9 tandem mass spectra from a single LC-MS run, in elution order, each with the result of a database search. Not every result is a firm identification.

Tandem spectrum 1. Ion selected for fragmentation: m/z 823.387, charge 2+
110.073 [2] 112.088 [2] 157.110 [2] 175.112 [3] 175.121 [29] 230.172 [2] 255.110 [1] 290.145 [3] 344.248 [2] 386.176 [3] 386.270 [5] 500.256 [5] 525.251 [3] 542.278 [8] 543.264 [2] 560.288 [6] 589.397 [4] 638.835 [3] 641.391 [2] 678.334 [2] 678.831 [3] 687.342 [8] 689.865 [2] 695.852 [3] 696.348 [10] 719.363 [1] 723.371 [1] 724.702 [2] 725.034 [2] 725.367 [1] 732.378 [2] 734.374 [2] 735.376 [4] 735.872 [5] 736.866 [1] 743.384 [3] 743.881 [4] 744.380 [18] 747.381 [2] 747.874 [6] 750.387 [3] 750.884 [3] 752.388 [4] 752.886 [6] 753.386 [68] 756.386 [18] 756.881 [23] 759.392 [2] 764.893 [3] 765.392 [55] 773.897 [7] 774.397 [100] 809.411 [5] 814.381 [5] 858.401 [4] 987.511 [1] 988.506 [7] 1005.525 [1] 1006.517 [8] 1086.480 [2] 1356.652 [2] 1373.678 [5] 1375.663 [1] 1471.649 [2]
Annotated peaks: y1 +R (175.121), y2 +D (290.145), y4 +NR (560.288), b1 +[TMT6plex]-R (386.270), b7 (1086.480), b10 +NRD (1471.649), y1-18 (157.110), y4-18 (542.278), y4-17 (543.264), b4-98 (641.391), b7-98 (988.506), b10-98 (1373.678), b10-98(2+) (687.342), prec-98(2+) (774.397), prec-18(2+) (814.381), int DNR (386.176), cleaved tag (230.172)
Sequences that fit:
* [TMT6plex]-RVSS[Phospho]MTDNRDR | 40%
* [TMT6plex]-RVS[Phospho]SMTDNRDR | 30%
* [TMT6plex]-RVSSMT[Phospho]DNRDR | 25%
The site of the modification is ambiguous.
From protein: Eukaryotic translation initiation factor 4 gamma 1a isoform X1 (eif4g1a, A0A8M3B020)
Protein's organism: Danio rerio
Neutral mass: 1644.759 Da

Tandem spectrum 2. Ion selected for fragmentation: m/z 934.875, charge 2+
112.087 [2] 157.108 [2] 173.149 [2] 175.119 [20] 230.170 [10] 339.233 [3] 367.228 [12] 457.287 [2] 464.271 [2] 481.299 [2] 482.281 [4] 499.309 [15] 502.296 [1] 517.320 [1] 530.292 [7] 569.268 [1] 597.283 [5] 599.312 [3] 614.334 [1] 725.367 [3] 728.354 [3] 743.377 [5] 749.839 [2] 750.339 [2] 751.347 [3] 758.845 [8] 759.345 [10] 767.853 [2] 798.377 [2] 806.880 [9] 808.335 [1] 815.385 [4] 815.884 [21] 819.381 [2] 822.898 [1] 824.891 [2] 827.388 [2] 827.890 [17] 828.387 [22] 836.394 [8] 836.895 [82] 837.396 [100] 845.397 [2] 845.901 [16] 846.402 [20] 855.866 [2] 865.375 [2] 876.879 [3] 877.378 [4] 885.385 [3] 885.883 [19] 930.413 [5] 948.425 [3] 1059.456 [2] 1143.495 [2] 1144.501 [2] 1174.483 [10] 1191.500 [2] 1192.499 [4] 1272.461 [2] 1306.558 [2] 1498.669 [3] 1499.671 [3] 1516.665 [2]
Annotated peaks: y1 +R (175.119), y4 +S[Phospho]VR (597.283), b1 +[TMT6plex]-H (367.228), b2 +Y (530.292), b8 (1272.461), y1-18 (157.108), y4-98 (499.309), y5-98 (614.334), y6-98 (743.377), b3-98 (599.312), b4-98 (728.354), b5-98 (815.385), b6-98 (930.413), b7-98 (1059.456), b8-98 (1174.483), a1 (339.233), a2 (502.296), prec-98(2+) (885.883), imm. R-17 (112.087), cleaved tag (230.170)
Sequences that fit:
* [TMT6plex]-HYS[Phospho]ESDEDS[Phospho]VRR | 55%
* [TMT6plex]-HYSES[Phospho]DEDS[Phospho]VRR | 45%
The site of the modification is ambiguous.
From protein: Eukaryotic elongation factor 2 kinase (eef2k, E7F318)
Protein's organism: Danio rerio
Neutral mass: 1867.735 Da

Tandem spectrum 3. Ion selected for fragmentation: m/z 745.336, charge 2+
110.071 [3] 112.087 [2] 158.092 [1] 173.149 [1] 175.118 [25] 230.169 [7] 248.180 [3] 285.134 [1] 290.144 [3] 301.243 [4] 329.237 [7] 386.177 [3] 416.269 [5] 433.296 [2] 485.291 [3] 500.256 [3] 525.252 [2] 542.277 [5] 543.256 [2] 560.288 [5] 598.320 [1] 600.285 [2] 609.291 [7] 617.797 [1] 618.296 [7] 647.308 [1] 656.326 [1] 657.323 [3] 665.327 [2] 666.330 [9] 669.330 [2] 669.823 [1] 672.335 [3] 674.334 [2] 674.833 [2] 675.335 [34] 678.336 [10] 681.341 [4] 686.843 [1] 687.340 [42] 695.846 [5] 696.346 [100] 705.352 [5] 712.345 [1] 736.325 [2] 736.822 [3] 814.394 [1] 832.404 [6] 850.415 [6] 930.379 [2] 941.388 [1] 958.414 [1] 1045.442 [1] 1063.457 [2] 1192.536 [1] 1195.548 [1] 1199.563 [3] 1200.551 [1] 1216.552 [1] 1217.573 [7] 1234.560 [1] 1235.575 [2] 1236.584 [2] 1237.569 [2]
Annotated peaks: y1 +R (175.118), y2 +D (290.144), y4 +NR (560.288), b1 +[TMT6plex]-V (329.237), b2 +S (416.269), b6 (930.379), y1-17 (158.092), y4-18 (542.277), y4-17 (543.256), y9-98 (1063.457), b3-98 (485.291), b6-98 (832.404), b9-98 (1217.573), b9-98(2+) (609.291), a1 (301.243), prec-98(2+) (696.346), prec-18(2+) (736.325), prec-17(2+) (736.822), int DNR (386.177), imm. R-17 (112.087), cleaved tag (230.169)
Sequences that fit:
* [TMT6plex]-VSS[Phospho]MTDNRDR | 65%
* [TMT6plex]-VSSMT[Phospho]DNRDR | 30%
The site of the modification is ambiguous.
From protein: Eukaryotic translation initiation factor 4 gamma 1a isoform X1 (eif4g1a, A0A8M3B020)
Protein's organism: Danio rerio
Neutral mass: 1488.657 Da

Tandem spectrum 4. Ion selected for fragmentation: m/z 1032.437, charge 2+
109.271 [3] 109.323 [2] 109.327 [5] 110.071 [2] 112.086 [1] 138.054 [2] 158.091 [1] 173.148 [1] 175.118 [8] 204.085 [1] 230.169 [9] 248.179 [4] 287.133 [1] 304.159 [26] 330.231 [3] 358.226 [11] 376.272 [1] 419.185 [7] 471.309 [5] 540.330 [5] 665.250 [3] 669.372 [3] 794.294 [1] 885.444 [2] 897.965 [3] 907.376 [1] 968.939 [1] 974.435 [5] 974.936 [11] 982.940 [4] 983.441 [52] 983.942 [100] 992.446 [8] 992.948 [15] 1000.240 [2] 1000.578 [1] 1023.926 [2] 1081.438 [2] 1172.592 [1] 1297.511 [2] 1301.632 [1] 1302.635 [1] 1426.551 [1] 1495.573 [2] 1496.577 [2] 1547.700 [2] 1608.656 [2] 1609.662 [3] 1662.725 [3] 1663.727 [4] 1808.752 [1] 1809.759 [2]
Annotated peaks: y1 +R (175.118), y2 +E (304.159), y3 +D (419.185), y5 +MD (665.250), y6 +E (794.294), y7 +L (907.376), y9 +SS (1081.438), y11 +SE (1297.511), y12 +E (1426.551), b1 +[TMT6plex]-Q (358.226), b2 +L (471.309), y1-17 (158.091), y2-17 (287.133), y13-98 (1495.573), y14-98 (1608.656), b3-98 (540.330), b4-98 (669.372), b6-98 (885.444), b9-98 (1172.592), b10-98 (1301.632), b12-98 (1547.700), b13-98 (1662.725), a1 (330.231), prec-98(2+) (983.441), prec-17(2+) (1023.926), imm. R-17 (112.086), cleaved tag (230.169), prec-98(2+) isotope (983.942), b10-98 isotope (1302.635), y13-98 isotope (1496.577), y14-98 isotope (1609.662), b13-98 isotope (1663.727)
Sequences that fit:
* [TMT6plex]-QLS[Phospho]ESESSLEMDDER | 99%
Neutral mass: 2062.859 Da

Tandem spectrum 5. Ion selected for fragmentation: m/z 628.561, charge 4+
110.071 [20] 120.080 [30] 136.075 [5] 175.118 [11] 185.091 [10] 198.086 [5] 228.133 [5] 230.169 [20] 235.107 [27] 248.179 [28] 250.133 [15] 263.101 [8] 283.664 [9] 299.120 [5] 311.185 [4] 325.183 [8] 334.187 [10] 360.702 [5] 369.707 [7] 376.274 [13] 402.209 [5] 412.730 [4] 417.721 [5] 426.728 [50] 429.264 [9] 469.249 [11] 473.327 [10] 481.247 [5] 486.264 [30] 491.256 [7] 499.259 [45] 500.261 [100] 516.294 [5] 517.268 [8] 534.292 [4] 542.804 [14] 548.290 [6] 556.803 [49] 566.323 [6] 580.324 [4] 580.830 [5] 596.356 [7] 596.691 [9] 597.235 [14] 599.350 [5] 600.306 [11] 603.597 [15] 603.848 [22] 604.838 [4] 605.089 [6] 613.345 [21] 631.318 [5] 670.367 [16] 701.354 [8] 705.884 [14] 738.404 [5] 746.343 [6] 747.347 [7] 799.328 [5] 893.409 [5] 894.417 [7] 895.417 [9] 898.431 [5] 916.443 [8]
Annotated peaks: y1 +R (175.118), y5 (597.235), y5(2+) (299.120), y7 +TT (799.328), b3 +[TMT6plex]-GAA (429.264), b4 +H (566.323), b4(2+) (283.664), b5(2+) +T (334.187), b6 +A (738.404), b6(2+) (369.707), b7(2+) +N (426.728), b8(2+) +F (500.261), b9(2+) +L (556.803), b10(2+) +L (613.345), b11(2+) +N (670.367), b12(2+) +A (705.884), y4-98 (402.209), y5-98 (499.259), y5-98(2+) (250.133), y6-98 (600.306), y7-98 (701.354), y10-98 (916.443), b5-18(2+) (325.183), b6-18(2+) (360.702), b7-18(2+) (417.721), b8-18(2+) (491.256), b9-17(2+) (548.290), int LN (228.133), imm. H (110.071), imm. F (120.080), cleaved tag (230.169)
Sequences that fit:
* [TMT6plex]-GAAHTANFLLNASGGTTTPASS[Phospho]R | 55%
* [TMT6plex]-GAAHTANFLLNASGGTTTPAS[Phospho]SR | 40%
The site of the modification is ambiguous.
From protein: ATP-citrate synthase isoform X1 (aclya, A0AC58ILN4)
Protein's organism: Danio rerio
Neutral mass: 2510.215 Da

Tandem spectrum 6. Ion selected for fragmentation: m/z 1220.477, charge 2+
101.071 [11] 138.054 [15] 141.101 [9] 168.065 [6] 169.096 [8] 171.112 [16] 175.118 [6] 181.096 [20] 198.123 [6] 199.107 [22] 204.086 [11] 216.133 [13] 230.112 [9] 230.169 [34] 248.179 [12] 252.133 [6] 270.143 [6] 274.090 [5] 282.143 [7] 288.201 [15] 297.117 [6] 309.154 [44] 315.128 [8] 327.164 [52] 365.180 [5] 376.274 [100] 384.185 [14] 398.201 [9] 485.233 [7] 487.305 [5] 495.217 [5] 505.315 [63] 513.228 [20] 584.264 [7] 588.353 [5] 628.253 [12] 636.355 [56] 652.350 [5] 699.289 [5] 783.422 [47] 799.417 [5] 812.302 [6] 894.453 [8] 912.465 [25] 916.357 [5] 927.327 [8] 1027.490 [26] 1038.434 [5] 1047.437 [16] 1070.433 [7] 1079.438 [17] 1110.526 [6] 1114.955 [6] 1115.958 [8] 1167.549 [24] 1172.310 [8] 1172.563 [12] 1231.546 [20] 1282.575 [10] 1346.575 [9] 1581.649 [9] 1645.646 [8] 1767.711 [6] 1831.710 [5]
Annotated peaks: y1 +K[TMT6plex] (376.274), y2 +E (505.315), y3 +M (636.355), y4 +F (783.422), y5 +E (912.465), y6 +D (1027.490), y8 +GM[Oxidation] (1231.546), y9 +D (1346.575), b3 +[Acetyl]-AAP (282.143), y2-18 (487.305), y5-18 (894.453), y7-64 (1110.526), y8-64 (1167.549), y9-64 (1282.575), y12-98 (1645.646), y14-98 (1831.710), y14-98(2+) (916.357), y17-98(2+) (1079.438), y18-98(2+) (1114.955), b4-18 (365.180), int AP-28 (141.101), int AP (169.096), int PT-28 (171.112), int PT-18 (181.096), int PT (199.107), int TQ (230.112), int APT-18 (252.133), int APT (270.143), int QGE-18 (297.117), int PTQ-18 (309.154), int QGE (315.128), int PTQ (327.164), int PTQG (384.185), int APTQ (398.201), int PTQGE (513.228), int PTQGED (628.253), imm. Q (101.071), cleaved tag (230.169)
Sequences that fit:
* [Acetyl]-AAPTQGEDS[Phospho]DDGM[Oxidation]DEFMEK[TMT6plex] | 95%
From protein: Tetratricopeptide repeat domain 4 (ttc4, Q6IQE3)
Protein's organism: Danio rerio
Neutral mass: 2438.939 Da

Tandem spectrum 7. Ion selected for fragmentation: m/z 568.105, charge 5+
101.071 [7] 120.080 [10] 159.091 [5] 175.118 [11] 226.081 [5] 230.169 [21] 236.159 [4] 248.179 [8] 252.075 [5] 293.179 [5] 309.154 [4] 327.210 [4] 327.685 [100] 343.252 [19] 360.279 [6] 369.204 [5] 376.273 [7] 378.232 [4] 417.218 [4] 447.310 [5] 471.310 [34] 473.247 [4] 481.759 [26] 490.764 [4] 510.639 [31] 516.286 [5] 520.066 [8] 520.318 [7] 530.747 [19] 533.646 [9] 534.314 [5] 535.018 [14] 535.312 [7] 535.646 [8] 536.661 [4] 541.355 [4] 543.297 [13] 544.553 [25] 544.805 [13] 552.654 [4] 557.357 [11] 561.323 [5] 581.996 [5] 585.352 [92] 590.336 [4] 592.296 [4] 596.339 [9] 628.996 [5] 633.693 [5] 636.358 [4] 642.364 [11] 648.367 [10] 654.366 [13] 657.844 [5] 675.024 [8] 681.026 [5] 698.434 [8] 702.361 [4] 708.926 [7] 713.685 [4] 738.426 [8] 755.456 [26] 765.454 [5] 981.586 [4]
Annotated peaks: y1 +R (175.118), y5 (654.366), y5(2+) (327.685), y8(2+) +PQT[Phospho] (530.747), y9(3+) +K[TMT6plex] (473.247), y11(3+) +PL (543.297), y16(3+) (713.685), b1 +[TMT6plex]-L (343.252), b2 +Q (471.310), b3 +N (585.352), b4 +L (698.434), b5 +G (755.456), y5-18 (636.358), y6-98(2+) (369.204), y8-98(2+) (481.759), y11-98(2+) (765.454), b5-17 (738.426), a3 (557.357), imm. Q (101.071), cleaved tag (230.169)
Sequences that fit:
* [TMT6plex]-LQNLGVSTS[Phospho]PLK[TMT6plex]PQT[Phospho]PPRER | 80%
* [TMT6plex]-LQNLGVS[Phospho]TSPLK[TMT6plex]PQT[Phospho]PPRER | 10%
* [TMT6plex]-LQNLGVST[Phospho]SPLK[TMT6plex]PQT[Phospho]PPRER | 5%
The site of the modification is ambiguous.
From protein: Myotubularin-related protein 6 (mtmr6, Q803S4)
Protein's organism: Danio rerio
Neutral mass: 2835.489 Da

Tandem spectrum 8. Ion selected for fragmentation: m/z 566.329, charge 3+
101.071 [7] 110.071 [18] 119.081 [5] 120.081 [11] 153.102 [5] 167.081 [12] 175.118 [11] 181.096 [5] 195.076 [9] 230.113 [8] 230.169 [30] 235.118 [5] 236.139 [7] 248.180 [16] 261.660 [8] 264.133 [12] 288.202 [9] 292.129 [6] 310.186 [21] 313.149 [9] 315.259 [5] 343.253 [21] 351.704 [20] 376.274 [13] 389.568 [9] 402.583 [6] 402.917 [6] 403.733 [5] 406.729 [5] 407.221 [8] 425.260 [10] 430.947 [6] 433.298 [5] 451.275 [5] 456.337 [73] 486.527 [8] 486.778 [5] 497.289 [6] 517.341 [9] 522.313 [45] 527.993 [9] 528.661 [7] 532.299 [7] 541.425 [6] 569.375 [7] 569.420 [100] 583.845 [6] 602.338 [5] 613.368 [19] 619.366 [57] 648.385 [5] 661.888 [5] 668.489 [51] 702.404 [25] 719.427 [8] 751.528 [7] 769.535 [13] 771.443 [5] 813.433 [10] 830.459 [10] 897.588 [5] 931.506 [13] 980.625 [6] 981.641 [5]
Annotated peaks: y1 +R (175.118), y2 +L (288.202), y3 +H (425.260), y4 +P (522.313), y4(2+) (261.660), y5 +P (619.366), y5(2+) (310.186), b1 +[TMT6plex]-I (343.253), b2 +L (456.337), b3 +I (569.420), b4 +V (668.489), b5 +T (769.535), b6 +Q (897.588), y5-17 (602.338), y6-98 (702.404), y6-98(2+) (351.704), y7-98 (830.459), y8-98 (931.506), b5-18 (751.528), b7-98 (980.625), a1 (315.259), a3 (541.425), int TQ (230.113), int PH (235.118), imm. Q (101.071), imm. H (110.071), cleaved tag (230.169)
Sequences that fit:
* [TMT6plex]-ILIVTQT[Phospho]PPHLR | 99%
From protein: La-related protein 1B isoform X1 (larp1b, A0AB32TBB5)
Protein's organism: Danio rerio
Neutral mass: 1695.965 Da

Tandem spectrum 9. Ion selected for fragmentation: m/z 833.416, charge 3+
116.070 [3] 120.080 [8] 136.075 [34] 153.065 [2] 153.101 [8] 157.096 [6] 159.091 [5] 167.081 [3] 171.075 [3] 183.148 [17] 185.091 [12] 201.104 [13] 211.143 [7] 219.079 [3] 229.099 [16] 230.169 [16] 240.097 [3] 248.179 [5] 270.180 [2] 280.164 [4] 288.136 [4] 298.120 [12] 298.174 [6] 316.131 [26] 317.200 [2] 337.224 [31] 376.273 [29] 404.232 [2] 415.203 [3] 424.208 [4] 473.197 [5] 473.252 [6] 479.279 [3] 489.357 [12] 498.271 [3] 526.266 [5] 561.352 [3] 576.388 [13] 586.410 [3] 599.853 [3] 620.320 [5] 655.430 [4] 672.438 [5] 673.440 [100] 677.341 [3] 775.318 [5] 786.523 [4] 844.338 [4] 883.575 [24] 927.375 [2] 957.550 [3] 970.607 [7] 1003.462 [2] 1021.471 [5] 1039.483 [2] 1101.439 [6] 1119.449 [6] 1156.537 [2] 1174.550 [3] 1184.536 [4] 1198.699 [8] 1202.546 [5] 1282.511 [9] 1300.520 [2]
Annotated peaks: y1 +K[TMT6plex] (376.273), y2 +I (489.357), y3 +S (576.388), y4 +P (673.440), y4(2+) (337.224), y5 +I (786.523), y6 +P (883.575), y7 +S (970.607), y9 +PM (1198.699), y9(2+) (599.853), b1 +[TMT6plex]-S (317.200), b2 +S (404.232), b5 +S[Phospho]FG (775.318), b10 (1300.520), y4-18 (655.430), b3-98 (473.252), b4-98 (620.320), b5-98 (677.341), b6-18 (844.338), b9-98 (1039.483), b9-18 (1119.449), b10-98 (1202.546), b10-18 (1282.511), int SP-28 (157.096), int SP-18 (167.081), int PI-28 (183.148), int SP (185.091), int PM-28 (201.104), int PI (211.143), int MS (219.079), int PM (229.099), int SPI-18 (280.164), int PMS-18 (298.120), int SPI (298.174), int PMS (316.131), int PMSPI (526.266), imm. F (120.080), imm. Y (136.075), cleaved tag (230.169)
Sequences that fit:
* [TMT6plex]-SSS[Phospho]FGSTSSYPMSPIPSIK[TMT6plex] | 95%
From protein: Plectin isoform X1 (plecb, A0A8M9PDC8)
Protein's organism: Danio rerio
Neutral mass: 2497.226 Da

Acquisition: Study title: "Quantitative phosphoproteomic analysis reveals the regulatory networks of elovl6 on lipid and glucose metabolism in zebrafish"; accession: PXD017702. In terms of species, the sample is from Danio rerio. The sample: material: liver; extract: IMAC phosphopeptide enrichment; tmt mix: wild type and elovl6 knockout livers. Digestion protease: trypsin. Run on Q Exactive Plus, fragmented with HCD.